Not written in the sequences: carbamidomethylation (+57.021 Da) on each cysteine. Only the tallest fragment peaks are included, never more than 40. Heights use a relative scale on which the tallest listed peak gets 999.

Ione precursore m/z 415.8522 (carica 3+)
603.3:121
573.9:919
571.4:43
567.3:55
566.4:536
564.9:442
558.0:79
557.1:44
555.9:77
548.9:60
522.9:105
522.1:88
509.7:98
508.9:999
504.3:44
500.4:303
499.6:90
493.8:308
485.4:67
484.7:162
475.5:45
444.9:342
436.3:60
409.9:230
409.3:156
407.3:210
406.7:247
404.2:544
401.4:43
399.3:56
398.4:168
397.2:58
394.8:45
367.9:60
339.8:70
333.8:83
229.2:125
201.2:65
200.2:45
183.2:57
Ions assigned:
y4 504.3
y6^2 367.9
y8^2 493.8
y9^2 573.9
precursor-H2O^3 409.9
Candidates:
1) VCDHTEEVEK (prob. 0.99)
PTMs: only the fixed ones
Formula: C50H80N14O21S
Precursor error: +0.4 ppm
Matched intensity: 21%
Precursor neutral mass: 1244.535 Da
Residues whose order the peaks leave open: D3-H4, T5-E6, E7-K10

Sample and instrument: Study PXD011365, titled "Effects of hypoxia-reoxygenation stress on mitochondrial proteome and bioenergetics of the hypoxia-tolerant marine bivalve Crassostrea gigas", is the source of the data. Material from Magallana gigas was analysed. Experimental condition: material: gill mitochondria; extract: phosphoprotein-enriched mitochondrial proteins. Proteins were digested with trypsin. Fragment tolerance: 0.5 m/z.